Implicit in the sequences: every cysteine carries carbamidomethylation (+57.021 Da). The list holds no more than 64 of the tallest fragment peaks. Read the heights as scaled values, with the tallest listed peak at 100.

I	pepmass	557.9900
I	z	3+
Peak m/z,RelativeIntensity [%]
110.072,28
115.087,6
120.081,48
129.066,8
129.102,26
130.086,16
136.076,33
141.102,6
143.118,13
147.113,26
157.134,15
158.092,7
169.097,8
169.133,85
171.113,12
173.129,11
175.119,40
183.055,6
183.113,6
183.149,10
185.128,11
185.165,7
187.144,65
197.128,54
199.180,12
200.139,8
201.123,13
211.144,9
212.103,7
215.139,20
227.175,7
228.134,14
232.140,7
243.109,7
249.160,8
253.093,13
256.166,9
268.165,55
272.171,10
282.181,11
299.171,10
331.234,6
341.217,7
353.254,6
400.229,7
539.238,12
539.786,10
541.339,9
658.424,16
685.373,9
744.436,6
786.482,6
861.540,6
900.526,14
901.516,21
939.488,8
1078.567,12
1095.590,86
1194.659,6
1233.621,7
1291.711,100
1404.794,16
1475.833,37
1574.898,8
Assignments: 175.119 y1 +R, 400.229 y3 +PQ, 685.373 y5 +ER, 1095.590 y9, 1194.659 y10 +V, 1291.711 y11 +P, 1404.794 y12 +L, 1475.833 y13 +A, 1574.898 y14 +V, 197.128 b2 +PV, 268.165 b3 +A, 158.092 y1-NH3, 1078.567 y9-NH3, 539.786 y9-NH3++, 169.133 a2, 141.102 int. PA-CO, 143.118 int. VA-CO, 157.134 int. AL-CO, 169.097 int. PA, 171.113 int. VA, 183.149 int. LP-CO, 185.128 int. AL, 211.144 int. LP, 282.181 int. ALP
Proposed sequence: PVALPVPALEERPQR
Estimated probability: 99%
Modified residues: none | Formula: C75H126N22O21 | Calculated monoisotopic mass: 1670.9468 Da | Error: +0.8 ppm | Share of listed intensity explained: 53% | Measured neutral mass: 1670.948 Da | Residues the ladder does not order: P7-E10, E11-R12, P13-Q14

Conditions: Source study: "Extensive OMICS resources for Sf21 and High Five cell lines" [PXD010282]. Organisms in this study: Spodoptera frugiperda and Trichoplusia ni. Digestion of the proteins employed trypsin. The peak lists were processed by MaxQuant, which moves fragments of known charge to their 1+ m/z.